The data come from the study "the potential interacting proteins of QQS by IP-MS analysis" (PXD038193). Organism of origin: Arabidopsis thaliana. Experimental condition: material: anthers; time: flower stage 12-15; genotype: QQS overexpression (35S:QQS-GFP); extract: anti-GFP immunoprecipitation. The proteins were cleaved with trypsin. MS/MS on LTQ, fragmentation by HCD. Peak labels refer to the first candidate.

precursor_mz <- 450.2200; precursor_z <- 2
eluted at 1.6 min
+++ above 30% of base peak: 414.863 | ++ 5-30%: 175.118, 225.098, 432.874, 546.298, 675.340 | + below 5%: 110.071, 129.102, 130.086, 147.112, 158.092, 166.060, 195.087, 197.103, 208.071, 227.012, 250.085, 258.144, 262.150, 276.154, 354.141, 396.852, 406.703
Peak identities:
* 175.12 = y1 +R
* 262.15 = y2 +S
* 546.30 = y5 +GIN
* 675.34 = y6 +E
* 406.70 = y7++ +H
* 225.10 = b2 +SH
* 354.14 = b3 +E
* 158.09 = y1-NH3
* 197.10 = a2
* 110.07 = imm. H
Peptide: SHEGINSR
Match confidence: 98%
Not ruled out: nothing close
PTMs: none
Formula: C35H58N14O14
Intensity explained: 26%
Cleavages seen: 5 of 7
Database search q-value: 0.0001
Residues whose order the peaks leave open: G4-N6